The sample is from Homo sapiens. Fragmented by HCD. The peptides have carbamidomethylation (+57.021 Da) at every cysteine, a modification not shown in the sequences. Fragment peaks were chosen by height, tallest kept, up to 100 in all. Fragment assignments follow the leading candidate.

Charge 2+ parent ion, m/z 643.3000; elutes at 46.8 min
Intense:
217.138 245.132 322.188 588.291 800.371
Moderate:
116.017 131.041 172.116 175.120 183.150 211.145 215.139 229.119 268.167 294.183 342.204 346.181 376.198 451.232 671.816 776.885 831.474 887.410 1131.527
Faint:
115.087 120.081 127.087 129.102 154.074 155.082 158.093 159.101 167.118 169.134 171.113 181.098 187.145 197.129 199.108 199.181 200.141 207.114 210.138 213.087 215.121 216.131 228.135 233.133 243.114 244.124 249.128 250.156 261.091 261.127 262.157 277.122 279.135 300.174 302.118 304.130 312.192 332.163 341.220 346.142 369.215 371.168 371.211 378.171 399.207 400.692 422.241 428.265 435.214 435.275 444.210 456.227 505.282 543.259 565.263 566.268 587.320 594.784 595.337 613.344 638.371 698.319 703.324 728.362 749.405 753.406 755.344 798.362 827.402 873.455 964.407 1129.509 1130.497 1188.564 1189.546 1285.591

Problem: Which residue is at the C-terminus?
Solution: Arginine, symbol R.

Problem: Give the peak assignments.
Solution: 800.371 y6, 588.291 y4, 322.188 y2, 887.410 y7, 175.120 y1, 1131.527 y9, 451.232 y3, 371.211 a4, 566.268 y9^2+, 155.082 b2, 332.163 PFS internal, 703.324 y5, 399.207 b4, 120.081 immonium F, 1188.564 y10, 127.087 a2, 158.093 y1-17, 698.319 b7, 594.784 y10^2+, 400.692 y6^2+, 964.407 b9, 444.210 y7^2+

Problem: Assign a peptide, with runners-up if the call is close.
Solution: PGPFSPDHEFR
Certainty: strong, 90%

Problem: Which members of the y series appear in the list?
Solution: y1, y2, y3, y4, y5, y6, y7, y9 and y10.

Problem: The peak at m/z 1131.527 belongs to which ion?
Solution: The signal at m/z 1131.527 is annotated y9: the last 9 residues (PFSPDHEFR), charge 1+.

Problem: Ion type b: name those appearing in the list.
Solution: b2, b4, b7 and b9.